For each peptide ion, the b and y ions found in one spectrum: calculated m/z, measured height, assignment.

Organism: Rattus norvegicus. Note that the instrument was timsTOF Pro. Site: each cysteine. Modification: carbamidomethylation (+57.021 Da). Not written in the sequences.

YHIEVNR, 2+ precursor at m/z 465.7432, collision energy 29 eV
289.162	19	y2+
301.130	11	b2+
388.230	24	y3+
414.214	13	b3+
517.273	41	y4+
543.256	4	b4+
630.357	100	y5+
642.325	8	b5+
756.367	11	b6+
767.416	10	y6+

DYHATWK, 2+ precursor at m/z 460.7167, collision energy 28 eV
333.192	43	y2+
416.156	38	b3+
434.240	41	y3+
505.277	100	y4+
588.241	41	b5+
642.336	52	y5+

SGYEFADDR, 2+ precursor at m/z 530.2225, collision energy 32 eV
290.146	21	y2+
308.124	17	b3+
405.173	24	y3+
437.167	13	b4+
476.210	23	y4+
623.278	100	y5+
752.321	58	y6+
915.384	14	y7+
972.406	18	y8+

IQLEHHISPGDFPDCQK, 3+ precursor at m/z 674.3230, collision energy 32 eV
242.150	44	b2+
275.171	57	y2+
379.701	72	b6++
435.202	69	y3+
436.243	52	b7++
479.759	76	b8++
484.277	47	b4+
532.229	92	y9++
550.229	50	y4+
556.796	66	b10++
575.745	66	y10++
614.309	83	b11++
621.336	60	b5+
647.282	71	y5+
687.844	34	b12++
700.817	47	y12++
758.394	51	b6+
794.350	84	y6+
833.868	50	y14++
871.478	57	b7+
890.410	100	y15++
909.377	49	y7+
937.928	52	b16++
954.439	40	y16++
958.510	62	b8+
966.399	39	y8+
1063.451	64	y9+
1150.483	33	y10+

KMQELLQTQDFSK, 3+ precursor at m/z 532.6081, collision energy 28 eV
381.213	18	y3+
486.763	100	b8++
496.240	46	y4+
517.244	29	b4+
624.299	28	y5+
630.328	33	b5+
725.346	37	y6+
725.356	26	b12++
743.412	25	b6+
853.405	31	y7+
871.471	26	b7+
966.489	18	y8+

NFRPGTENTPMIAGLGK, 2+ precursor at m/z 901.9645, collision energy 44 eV
317.218	55	y3+
374.240	100	y4+
418.220	33	b3+
445.277	70	y5+
558.361	40	y6+
689.401	62	y7+
786.454	44	y8+
802.384	29	b7+
887.502	40	y9+
916.427	40	b8+
1001.545	40	y10+
1017.475	77	b9+
1130.587	7	y11+
1231.635	67	y12+
1245.568	56	b11+
1358.652	21	b12+
1385.709	40	y14+
1429.689	16	b13+
1599.795	41	b15+

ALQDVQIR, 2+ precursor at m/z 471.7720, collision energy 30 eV
288.203	25	y2+
313.187	31	b3+
416.262	51	y3+
515.330	29	y4+
630.357	100	y5+
758.416	100	y6+

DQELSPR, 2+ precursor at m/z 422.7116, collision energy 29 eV
244.093	15	b2+
272.172	44	y2+
359.204	26	y3+
373.135	11	b3+
472.288	40	y4+
601.330	100	y5+
729.389	8	y6+

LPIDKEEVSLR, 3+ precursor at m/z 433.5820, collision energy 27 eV
211.144	56	b2+
375.235	45	y3+
430.745	38	y7++
474.303	38	y4+
488.259	65	y8++
544.801	44	y9++
593.327	100	y10++
603.346	16	y5+
732.389	28	y6+
825.435	24	b7+
860.484	57	y7+
975.511	28	y8+

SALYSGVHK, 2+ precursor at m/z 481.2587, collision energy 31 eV
272.160	51	b3+
284.172	78	y2+
440.262	57	y4+
527.294	47	y5+
690.357	100	y6+
803.441	43	y7+
874.478	28	y8+

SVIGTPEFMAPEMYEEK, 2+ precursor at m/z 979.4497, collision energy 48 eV
276.155	25	y2+
405.198	96	y3+
458.261	51	b5+
568.261	11	y4+
684.356	74	b7+
699.302	43	y5+
925.397	63	y7+
962.465	43	b9+
996.434	54	y8+
1127.475	100	y9+
1274.543	48	y10+
1403.586	65	y11+
1500.639	53	y12+
1601.686	48	y13+

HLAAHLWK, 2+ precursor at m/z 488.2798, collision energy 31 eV
251.150	42	b2+
322.187	33	b3+
333.192	92	y2+
393.224	87	b4+
446.276	17	y3+
530.283	28	b5+
583.335	30	y4+
643.367	50	b6+
654.372	100	y5+
725.409	52	y6+
829.447	33	b7+
838.493	68	y7+

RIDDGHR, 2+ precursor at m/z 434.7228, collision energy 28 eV
369.199	84	y3+
484.226	100	y4+
500.246	69	b4+
557.268	91	b5+
599.253	92	y5+
694.327	64	b6+
712.337	65	y6+